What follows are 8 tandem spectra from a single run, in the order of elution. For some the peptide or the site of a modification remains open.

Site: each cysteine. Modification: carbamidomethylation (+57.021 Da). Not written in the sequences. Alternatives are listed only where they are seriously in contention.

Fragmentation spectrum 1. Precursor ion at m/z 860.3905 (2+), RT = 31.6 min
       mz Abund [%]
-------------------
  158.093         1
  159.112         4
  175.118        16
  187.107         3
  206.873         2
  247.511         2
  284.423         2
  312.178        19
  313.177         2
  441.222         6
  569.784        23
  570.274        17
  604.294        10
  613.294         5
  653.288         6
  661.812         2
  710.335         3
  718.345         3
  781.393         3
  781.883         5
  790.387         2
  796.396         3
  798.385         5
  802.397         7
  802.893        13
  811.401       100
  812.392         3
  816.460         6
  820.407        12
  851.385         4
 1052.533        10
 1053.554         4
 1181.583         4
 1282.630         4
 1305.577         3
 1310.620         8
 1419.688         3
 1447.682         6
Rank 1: SVLDS[Phospho]PSRLDEEHR, probability 98%
Matched peaks: y1-NH3 158.093 | a2 159.112 | y1 175.118 | b2 187.107 | y2 312.178 | y3 441.222 | y9^2 569.784 | y4 570.274 | y10-H3PO4^2 604.294 | y10^2 653.288 | y11-H3PO4^2 661.812 | y12-H3PO4^2 718.345 | y6 798.385 | precursor-H3PO4^2 811.401 | precursor-H2O^2 851.385 | b10-H3PO4 1052.533 | b11-H3PO4 1181.583 | y10 1305.577 | b12-H3PO4 1310.620 | b13-H3PO4 1447.682

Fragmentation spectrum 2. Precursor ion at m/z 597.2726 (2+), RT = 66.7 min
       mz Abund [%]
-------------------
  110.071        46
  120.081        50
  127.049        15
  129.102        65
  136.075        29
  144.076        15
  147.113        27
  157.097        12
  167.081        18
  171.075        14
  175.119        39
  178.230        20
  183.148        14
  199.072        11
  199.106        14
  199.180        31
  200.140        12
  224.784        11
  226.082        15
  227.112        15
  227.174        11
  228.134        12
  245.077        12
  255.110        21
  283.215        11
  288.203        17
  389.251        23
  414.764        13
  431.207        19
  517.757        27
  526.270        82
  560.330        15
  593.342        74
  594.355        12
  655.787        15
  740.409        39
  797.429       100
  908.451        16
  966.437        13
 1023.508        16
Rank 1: TS[Phospho]QGFGFTLR, probability 75% / T[Phospho]SQGFGFTLR, probability 20%
Matched peaks (first sequence): F immonium 120.081 | b2-H3PO4 171.075 | y1 175.119 | y2 288.203 | y3 389.251 | y5 593.342 | y6 740.409 | y7 797.429

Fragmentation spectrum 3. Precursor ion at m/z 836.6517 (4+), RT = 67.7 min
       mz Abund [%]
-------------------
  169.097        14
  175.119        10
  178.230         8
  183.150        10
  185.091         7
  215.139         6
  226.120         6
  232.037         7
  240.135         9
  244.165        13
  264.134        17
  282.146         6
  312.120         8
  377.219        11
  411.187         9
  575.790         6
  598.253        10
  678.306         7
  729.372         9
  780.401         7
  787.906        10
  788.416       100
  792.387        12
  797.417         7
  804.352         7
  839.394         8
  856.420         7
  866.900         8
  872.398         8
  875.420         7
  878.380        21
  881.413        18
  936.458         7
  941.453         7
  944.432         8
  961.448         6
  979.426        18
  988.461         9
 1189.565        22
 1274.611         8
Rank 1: TPASSSETARPSNS[Phospho]PPLPPSLPLTGTAEEESR, probability 60% / TPASSSETARPS[Phospho]NSPPLPPSLPLTGTAEEESR, probability 15%
Matched peaks (first sequence): y1 175.119 | int(PPS-H2O) 264.134 | int(PPS) 282.146 | y7^2 411.187 | b14-H3PO4^2 678.306 | y15^2 792.387 | y8 878.380 | y9 979.426 | b10 988.461 | y11 1189.565

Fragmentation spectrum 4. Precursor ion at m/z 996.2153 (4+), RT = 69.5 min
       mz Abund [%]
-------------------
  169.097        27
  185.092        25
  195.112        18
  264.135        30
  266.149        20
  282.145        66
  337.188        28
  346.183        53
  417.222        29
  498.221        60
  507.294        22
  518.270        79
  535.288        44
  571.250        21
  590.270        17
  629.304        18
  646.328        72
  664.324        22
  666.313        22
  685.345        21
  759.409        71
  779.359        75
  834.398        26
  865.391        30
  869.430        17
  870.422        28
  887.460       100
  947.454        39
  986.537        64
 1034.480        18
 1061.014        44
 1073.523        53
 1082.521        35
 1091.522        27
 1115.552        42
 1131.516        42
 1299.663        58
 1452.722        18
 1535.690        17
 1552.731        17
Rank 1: QYLNSPPSPGVEDPAPAPPS[Phospho]PGVCTSPSEVQLQTAGGGR, probability 40% / QYLNSPPSPGVEDPAPAPPSPGVCTS[Phospho]PSEVQLQTAGGGR, probability 35% / QYLNS[Phospho]PPSPGVEDPAPAPPSPGVCTSPSEVQLQTAGGGR, probability 5%
Matched peaks (first sequence): int(PA) 169.097 | int(SP) 185.092 | int(PP) 195.112 | a2 264.135 | int(PAP) 266.149 | int(SPP) 282.145 | int(PAPA) 337.188 | y4 346.183 | y5 417.222 | int(PGVED) 498.221 | y6 518.270 | int(PPSPGV) 535.288 | y7-NH3 629.304 | y7 646.328 | y14-NH3^2 685.345 | y8 759.409 | y9 887.460 | y10 986.537 | y22-H3PO4^2 1082.521 | y22^2 1131.516 | y13 1299.663 | b15-NH3 1535.690 | b15 1552.731

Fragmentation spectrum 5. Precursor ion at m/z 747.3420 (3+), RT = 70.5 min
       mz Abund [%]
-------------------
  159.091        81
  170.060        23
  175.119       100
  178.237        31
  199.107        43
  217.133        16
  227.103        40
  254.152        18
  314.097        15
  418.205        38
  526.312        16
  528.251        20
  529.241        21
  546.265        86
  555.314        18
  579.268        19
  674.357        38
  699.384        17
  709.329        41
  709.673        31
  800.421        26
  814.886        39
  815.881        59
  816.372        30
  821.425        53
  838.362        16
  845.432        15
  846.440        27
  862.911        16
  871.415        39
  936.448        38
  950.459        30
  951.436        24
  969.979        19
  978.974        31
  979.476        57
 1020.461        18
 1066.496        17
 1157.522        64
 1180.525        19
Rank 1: WGSALLSRNHS[Phospho]LEEEFER, probability 85%
Matched peaks: W immonium 159.091 | y1 175.119 | y9-H3PO4^2 579.268 | y5 709.329 | y6 838.362 | y7 951.436 | y8-H3PO4 1020.461 | y9-H3PO4 1157.522

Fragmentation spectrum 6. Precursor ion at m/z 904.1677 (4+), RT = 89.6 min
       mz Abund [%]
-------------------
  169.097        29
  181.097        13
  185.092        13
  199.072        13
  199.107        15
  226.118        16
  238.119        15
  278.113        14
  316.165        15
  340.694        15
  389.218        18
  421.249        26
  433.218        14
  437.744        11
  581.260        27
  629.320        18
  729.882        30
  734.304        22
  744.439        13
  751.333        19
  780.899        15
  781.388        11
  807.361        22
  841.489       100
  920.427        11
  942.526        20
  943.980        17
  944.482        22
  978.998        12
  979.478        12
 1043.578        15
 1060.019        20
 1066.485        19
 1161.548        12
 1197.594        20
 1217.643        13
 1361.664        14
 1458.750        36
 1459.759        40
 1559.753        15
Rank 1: SGSEYNLPAFMSLYS[Phospho]PTETPSGSSTTPSSGRPLK, probability 85%
Matched peaks: int(PA) 169.097 | int(PT-H2O) 181.097 | int(PS) 185.092 | int(PT) 199.107 | int(YN) 278.113 | int(PAF) 316.165 | y8^2 421.249 | y13-NH3^2 629.320 | y15^2 729.882 | b7-NH3 734.304 | y7 744.439 | b7 751.333 | y8 841.489 | y9 942.526 | y19^2 943.980 | y19^2+i 944.482 | y10 1043.578 | y21-H3PO4^2 1060.019 | b10 1066.485 | y12 1217.643 | y15 1458.750 | y15+i 1459.759

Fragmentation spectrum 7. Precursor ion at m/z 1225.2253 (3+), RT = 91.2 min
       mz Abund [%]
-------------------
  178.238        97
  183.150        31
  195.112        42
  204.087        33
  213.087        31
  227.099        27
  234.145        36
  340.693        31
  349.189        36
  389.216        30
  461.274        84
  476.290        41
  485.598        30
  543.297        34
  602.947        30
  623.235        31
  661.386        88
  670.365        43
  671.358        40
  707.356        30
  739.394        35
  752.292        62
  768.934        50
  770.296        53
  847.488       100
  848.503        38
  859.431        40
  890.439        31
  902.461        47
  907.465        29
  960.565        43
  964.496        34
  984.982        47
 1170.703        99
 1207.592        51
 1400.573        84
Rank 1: EAHESSEPEAFGEPASEGES[Phospho]PGPDPLLSVSLGGLSK, probability 65% / EAHESSEPEAFGEPAS[Phospho]EGESPGPDPLLSVSLGGLSK, probability 25%
Matched peaks (first sequence): int(PD) 213.087 | y2 234.145 | y5 461.274 | b6-H2O 623.235 | y7 661.386 | b7-H2O 752.292 | y16^2 768.934 | b7 770.296 | y9 847.488 | y10 960.565 | y12 1170.703 | b13 1400.573

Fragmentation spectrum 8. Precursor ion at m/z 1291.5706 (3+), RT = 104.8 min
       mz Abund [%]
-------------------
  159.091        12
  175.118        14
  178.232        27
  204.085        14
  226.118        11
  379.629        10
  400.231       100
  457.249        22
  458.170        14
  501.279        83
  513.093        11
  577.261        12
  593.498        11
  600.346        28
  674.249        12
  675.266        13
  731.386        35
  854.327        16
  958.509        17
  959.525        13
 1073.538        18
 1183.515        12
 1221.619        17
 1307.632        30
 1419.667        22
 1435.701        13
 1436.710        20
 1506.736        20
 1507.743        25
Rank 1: TDIPACEES[Phospho]PTPTLEEVCAWAQSFDNLMVTPAGR, probability 55% / TDIPACEESPT[Phospho]PTLEEVCAWAQSFDNLMVTPAGR, probability 20% / T[Phospho]DIPACEESPTPTLEEVCAWAQSFDNLMVTPAGR, probability 5%
Matched peaks (first sequence): W immonium 159.091 | y1 175.118 | int(PAG) 226.118 | y4 400.231 | int(PACE) 458.170 | y5 501.279 | y6 600.346 | y7 731.386 | y9 958.509 | y10 1073.538 | y12 1307.632 | y13 1435.701 | y13+i 1436.710 | y14 1506.736 | y14+i 1507.743

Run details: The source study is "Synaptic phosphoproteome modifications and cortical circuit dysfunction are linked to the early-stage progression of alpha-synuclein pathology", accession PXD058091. Taxonomy: Mus musculus. enzyme=trypsin. Data were collected with HCD fragmentation on Orbitrap Fusion Lumos.